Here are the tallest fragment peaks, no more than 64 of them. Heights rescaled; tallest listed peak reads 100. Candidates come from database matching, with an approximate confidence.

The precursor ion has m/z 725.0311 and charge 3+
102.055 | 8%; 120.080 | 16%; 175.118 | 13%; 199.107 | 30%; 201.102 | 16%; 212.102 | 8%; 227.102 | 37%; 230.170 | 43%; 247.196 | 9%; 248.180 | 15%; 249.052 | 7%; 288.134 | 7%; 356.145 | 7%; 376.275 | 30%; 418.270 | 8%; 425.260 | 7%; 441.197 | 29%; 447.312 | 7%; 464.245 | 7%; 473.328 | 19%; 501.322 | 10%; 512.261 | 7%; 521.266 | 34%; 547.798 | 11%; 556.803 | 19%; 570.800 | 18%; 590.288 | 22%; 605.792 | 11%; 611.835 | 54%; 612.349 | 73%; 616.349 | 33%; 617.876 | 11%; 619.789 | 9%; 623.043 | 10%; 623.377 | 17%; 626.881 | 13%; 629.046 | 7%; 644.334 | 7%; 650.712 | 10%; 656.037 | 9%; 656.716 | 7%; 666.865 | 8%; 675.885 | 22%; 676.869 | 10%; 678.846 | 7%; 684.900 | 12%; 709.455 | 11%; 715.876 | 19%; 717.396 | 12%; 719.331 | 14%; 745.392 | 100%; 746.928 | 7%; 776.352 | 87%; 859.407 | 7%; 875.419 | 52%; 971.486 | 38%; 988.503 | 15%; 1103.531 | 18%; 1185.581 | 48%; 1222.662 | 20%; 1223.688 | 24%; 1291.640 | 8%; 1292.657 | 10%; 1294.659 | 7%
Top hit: (tmt)-ASIDEPEVDIVGEGQTER, confident, 99%
Monoisotopic mass: 2172.0749 Da; Bonds covered: 11 of 17; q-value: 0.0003; Source protein: ABC-type organic anion transporter ABCA8B (Abca8b, Q8K440); Location: 793-810; Organism: Mus musculus; Observed mass: 2172.071 Da; Residues the ladder does not order: A1-I3, P6-E7, G14-E17
Marked peaks: y1 = 175.12 | y5 = 590.29 | y6 = 719.33 | y7 = 776.35 | y8 = 875.42 | y9 = 988.50 | y10 = 1103.53 | b3 = 501.32 | b4 = 616.35 | b5 = 745.39 | b7 = 971.49 | b9 = 1185.58 | a3 = 473.33 | a5 = 717.40 | internal EPE = 356.15 | internal PEVD = 441.20 | immonium E = 102.06 | cleaved tag = 230.17

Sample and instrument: The analysed material came from Mus musculus. Experimental condition: strain: C57BL/6J; material: quadriceps muscle; extract: TiO2 phosphopeptide enrichment (acetyl-lysine flow-through); sex: female; mixed groups: young, aged, aged + Corylin, pooled reference. The protease here was trypsin. Measurements were performed with Orbitrap Fusion Lumos as the instrument.